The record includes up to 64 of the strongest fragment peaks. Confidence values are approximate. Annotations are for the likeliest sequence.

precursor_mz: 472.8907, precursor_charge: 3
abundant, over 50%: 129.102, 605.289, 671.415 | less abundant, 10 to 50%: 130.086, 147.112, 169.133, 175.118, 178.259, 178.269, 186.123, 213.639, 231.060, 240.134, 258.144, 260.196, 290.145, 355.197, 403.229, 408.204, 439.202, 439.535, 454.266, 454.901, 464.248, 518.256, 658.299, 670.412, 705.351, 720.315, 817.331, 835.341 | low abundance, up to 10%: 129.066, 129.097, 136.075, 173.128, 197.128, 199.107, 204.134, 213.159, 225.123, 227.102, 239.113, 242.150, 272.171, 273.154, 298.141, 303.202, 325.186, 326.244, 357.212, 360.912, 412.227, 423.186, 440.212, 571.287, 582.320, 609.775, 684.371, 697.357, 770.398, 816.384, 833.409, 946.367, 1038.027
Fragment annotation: 175.118 is y1 +R, 290.145 is y2 +D, 403.229 is y3 +L, 518.256 is y4 +D, 605.289 is y5 +S, 720.315 is y6 +D, 835.341 is y7 +D, 258.144 is b2 +KE, 355.197 is b3 +P, 454.266 is b4 +V, 582.320 is b5 +Q, 697.357 is b6 +D, 817.331 is y7-H2O, 946.367 is y8-NH3, 240.134 is b2-H2O, 325.186 is internal PVQ, 440.212 is internal PVQD
Suggested sequence: KEPVQDDSDLDR (99%)
Modifications: none
Theoretical neutral mass: 1415.6529 Da
Precursor error: -1.8 ppm
Explained intensity: 36%
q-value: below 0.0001
Neutral mass: 1415.650 Da
Residues the ladder does not order: K1-E2

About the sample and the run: Sample conditions: organism: Papio (baboon). The proteins had been digested by trypsin. The instrument in this experiment was Orbitrap Fusion Lumos; ions were fragmented by HCD.